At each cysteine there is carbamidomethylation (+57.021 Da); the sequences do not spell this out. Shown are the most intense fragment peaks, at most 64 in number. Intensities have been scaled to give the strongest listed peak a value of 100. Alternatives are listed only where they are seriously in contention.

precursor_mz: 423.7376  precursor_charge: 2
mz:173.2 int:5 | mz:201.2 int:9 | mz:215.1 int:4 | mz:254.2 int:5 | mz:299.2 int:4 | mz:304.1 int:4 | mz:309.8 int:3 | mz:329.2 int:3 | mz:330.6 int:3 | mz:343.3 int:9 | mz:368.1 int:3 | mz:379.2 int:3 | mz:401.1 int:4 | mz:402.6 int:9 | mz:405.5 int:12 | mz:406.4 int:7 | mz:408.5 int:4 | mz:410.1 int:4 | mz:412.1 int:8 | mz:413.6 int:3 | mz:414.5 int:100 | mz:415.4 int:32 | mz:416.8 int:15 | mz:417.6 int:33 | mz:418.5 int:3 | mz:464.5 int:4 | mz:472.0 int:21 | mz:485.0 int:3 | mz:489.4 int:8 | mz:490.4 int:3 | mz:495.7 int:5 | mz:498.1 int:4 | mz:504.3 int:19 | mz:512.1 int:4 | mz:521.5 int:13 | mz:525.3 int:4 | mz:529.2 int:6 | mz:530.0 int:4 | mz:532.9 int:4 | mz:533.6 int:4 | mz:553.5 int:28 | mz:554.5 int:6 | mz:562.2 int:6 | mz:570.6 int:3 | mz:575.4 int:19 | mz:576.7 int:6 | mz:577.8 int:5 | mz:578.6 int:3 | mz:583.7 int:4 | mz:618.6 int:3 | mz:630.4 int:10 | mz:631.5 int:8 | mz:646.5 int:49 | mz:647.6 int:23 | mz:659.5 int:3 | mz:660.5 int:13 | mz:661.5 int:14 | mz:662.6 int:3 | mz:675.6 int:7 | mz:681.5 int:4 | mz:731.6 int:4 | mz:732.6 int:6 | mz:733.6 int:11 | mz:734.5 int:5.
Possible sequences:
1. LSAASIER, 0.99
Elemental formula: C35H63N11O13 | Calculated mass: 845.4607 Da | Mass error: -0.0 ppm | Cleavages seen: 6 of 7 | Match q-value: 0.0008 | Stretches of unproven order: E7-R8
Peak annotations: {"304.1": "y2 +ER", "417.6": "y3 +I", "504.3": "y4 +S", "575.4": "y5 +A", "646.5": "y6 +A", "733.6": "y7 +S", "201.2": "b2 +LS", "343.3": "b4 +AA", "254.2": "b3-H2O", "173.2": "a2", "414.5": "prec-H2O++", "418.5": "y3 iso1", "647.6": "y6 iso1", "734.5": "y7 iso1"}

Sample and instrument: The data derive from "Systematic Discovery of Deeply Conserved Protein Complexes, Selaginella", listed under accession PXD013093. The analysed material came from Selaginella moellendorffii. Recorded for this sample: run type: fraction series; material: green tissue; extract: native protein extract, size exclusion chromatography; fraction: SEC fraction 30. Digest: trypsin. The mass spectrometer used for acquisition was Orbitrap Fusion Lumos. Expect fragment mass errors of up to 0.5 m/z.